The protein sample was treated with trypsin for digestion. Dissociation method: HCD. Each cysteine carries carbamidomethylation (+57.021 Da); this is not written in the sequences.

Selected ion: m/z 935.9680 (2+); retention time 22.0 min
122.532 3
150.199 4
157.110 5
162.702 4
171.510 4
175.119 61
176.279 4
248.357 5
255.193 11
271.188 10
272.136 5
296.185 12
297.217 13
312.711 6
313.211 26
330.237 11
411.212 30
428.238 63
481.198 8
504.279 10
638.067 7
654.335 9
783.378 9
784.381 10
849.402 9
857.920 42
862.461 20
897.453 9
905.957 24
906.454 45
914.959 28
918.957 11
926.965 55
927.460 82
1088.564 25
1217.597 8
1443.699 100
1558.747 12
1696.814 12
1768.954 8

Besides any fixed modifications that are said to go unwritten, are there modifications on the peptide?
No modification to report.

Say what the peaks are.
175.119 is y1, 504.279 is y4, 862.461 is y7, 1088.564 is y9, 1217.597 is y10, 1443.699 is y12, 857.920 is y14++, 313.211 is b2, 428.238 is b3, 654.335 is b5, 783.378 is b6, 1696.814 is b14, 157.110 is y1-H2O, 849.402 is y14-NH3++, 296.185 is b2-NH3, 411.212 is b3-NH3, 926.965 is prec-H2O++, 927.460 is prec-NH3++, 272.136 is int. RD

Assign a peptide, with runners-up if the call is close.
RRDPEEPEKTELSER
How sure: secure, 99%

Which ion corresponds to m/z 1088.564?
m/z 1088.564, ion y9, the last 9 residues (PEKTELSER), charge 1+.

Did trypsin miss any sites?
No cut occurred after R1, R2 and K9, so the count is 3.

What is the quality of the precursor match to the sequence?
By calculation the m/z is 935.9663, which means an error of +1.8 ppm.